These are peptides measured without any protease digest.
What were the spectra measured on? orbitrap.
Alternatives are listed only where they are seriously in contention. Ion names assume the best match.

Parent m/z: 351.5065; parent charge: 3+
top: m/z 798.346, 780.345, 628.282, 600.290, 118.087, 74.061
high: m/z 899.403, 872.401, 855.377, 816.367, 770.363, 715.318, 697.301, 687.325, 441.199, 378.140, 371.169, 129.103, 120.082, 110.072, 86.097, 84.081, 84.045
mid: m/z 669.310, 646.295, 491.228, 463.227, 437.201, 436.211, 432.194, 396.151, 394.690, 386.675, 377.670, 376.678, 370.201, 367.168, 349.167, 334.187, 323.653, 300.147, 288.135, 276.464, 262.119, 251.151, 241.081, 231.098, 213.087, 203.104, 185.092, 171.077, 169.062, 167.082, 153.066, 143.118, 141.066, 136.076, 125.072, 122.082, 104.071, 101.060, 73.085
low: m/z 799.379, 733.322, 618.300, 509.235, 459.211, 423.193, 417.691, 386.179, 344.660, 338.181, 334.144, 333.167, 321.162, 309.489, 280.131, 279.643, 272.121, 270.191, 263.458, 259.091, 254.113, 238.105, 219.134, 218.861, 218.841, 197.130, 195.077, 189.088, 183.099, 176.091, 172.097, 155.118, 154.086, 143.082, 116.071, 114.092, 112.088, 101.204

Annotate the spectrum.
y1 at 118.087; y2 at 219.134; b2 at 259.091; b3 at 396.151; b4 at 509.235; b5 at 646.295; b5 2+ at 323.653; b6 at 733.322; b6 2+ at 367.168; b7 2+ at 417.691; b2-H2O at 241.081; b3-H2O at 378.140; b4-H2O at 491.228; b5-H2O at 628.282; b6-H2O at 715.318; b7-H2O at 816.367; b8-H2O 2+ at 459.211; a2 at 231.098; a5 at 618.300; int. LHS at 338.181; imm(T) at 74.061; imm(E-H2O) at 84.045; imm(L/I) at 86.097; imm(H) at 110.072

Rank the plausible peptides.
EEHLHSTTV 0.99

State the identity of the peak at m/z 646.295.
m/z 646.295 is identified as b5, representing the first 5 residues (EEHLH), charge 1+.

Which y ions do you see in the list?
y1 and y2.